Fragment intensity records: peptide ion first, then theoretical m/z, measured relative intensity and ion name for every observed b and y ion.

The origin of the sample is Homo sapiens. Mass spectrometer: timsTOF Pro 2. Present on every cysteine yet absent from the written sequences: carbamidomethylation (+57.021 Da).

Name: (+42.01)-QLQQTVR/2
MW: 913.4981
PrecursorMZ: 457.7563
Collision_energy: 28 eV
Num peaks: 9
274.187 86 y2
284.160 34 b2
375.235 5 y3
412.219 65 b3
503.294 75 y4
540.278 100 b4
631.352 19 y5
641.325 21 b5
740.394 41 b6

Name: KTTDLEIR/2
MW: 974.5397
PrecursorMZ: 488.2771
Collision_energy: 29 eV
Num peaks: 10
288.203 49 y2
417.246 22 y3
446.225 10 b4
530.330 13 y4
559.309 15 b5
645.357 24 y5
688.351 4 b6
746.404 100 y6
801.435 8 b7
847.452 99 y7

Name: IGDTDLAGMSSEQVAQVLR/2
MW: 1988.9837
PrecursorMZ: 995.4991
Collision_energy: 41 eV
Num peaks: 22
288.203 37 y2
387.271 53 y3
502.214 100 b5
515.330 76 y4
586.367 31 y5
615.298 63 b6
685.436 70 y6
686.336 13 b7
743.357 45 b8
813.494 39 y7
874.398 51 b9
942.537 56 y8
961.430 52 b10
1029.569 26 y9
1116.601 45 y10
1177.504 72 b12
1247.641 57 y11
1304.663 55 y12
1305.563 68 b13
1375.700 46 y13
1404.631 57 b14
1603.811 54 y15

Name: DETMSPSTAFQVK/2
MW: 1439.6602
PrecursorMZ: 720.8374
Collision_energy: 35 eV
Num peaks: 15
245.077 65 b2
346.124 63 b3
374.240 15 y3
477.165 8 b4
521.308 47 y4
564.197 48 b5
592.345 30 y5
661.250 6 b6
693.393 26 y6
748.282 35 b7
780.425 12 y7
877.478 82 y8
964.510 100 y9
1095.550 25 y10
1196.598 11 y11

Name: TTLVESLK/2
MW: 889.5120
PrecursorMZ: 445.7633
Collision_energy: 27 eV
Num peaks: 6
347.229 19 y3
415.255 18 b4
575.340 100 y5
631.330 23 b6
688.424 76 y6
789.472 29 y7

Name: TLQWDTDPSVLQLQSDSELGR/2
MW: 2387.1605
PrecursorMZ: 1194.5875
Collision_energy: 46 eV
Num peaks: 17
343.198 46 b3
345.224 16 y3
529.277 18 b4
561.299 53 y5
644.304 24 b5
676.326 100 y6
745.352 66 b6
763.358 42 y7
860.378 24 b7
891.417 34 y8
1004.501 20 y9
1132.559 38 y10
1143.532 34 b10
1245.643 16 y11
1344.712 31 y12
1528.797 28 y14
1643.823 21 y15

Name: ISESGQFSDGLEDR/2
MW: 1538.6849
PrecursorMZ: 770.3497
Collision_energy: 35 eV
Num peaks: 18
290.146 100 y2
417.198 63 b4
419.188 38 y3
532.273 46 y4
589.294 21 y5
602.278 53 b6
704.321 46 y6
749.346 67 b7
791.353 84 y7
938.421 35 y8
951.405 34 b9
1066.480 18 y9
1121.511 44 b11
1123.501 40 y10
1210.533 49 y11
1250.554 12 b12
1339.576 29 y12
1426.608 51 y13

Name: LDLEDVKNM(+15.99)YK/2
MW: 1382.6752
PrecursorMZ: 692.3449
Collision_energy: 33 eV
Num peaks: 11
229.118 50 b2
310.176 43 y2
586.272 100 b5
685.340 64 b6
699.349 61 y5
798.418 18 y6
913.445 8 y7
927.478 44 b8
1042.487 26 y8
1155.571 11 y9
1270.598 58 y10

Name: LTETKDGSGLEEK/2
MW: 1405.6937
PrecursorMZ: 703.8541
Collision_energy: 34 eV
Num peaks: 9
573.324 100 b5
575.304 86 y5
662.336 44 y6
688.351 25 b6
719.357 60 y7
834.384 13 y8
962.479 27 y9
1063.527 27 y10
1260.595 11 b12

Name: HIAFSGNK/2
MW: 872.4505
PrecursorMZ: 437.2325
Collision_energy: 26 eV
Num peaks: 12
251.150 31 b2
261.156 51 y2
318.177 30 y3
322.187 41 b3
405.209 41 y4
469.256 53 b4
552.278 58 y5
556.288 46 b5
613.309 69 b6
623.315 100 y6
727.352 35 b7
736.399 65 y7

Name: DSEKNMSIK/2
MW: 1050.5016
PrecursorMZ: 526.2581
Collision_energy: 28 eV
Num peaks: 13
260.197 6 y2
332.109 19 b3
347.229 47 y3
460.204 55 b4
478.269 25 y4
574.247 45 b5
592.312 84 y5
705.287 34 b6
720.407 100 y6
792.319 57 b7
849.450 66 y7
905.403 43 b8
936.482 50 y8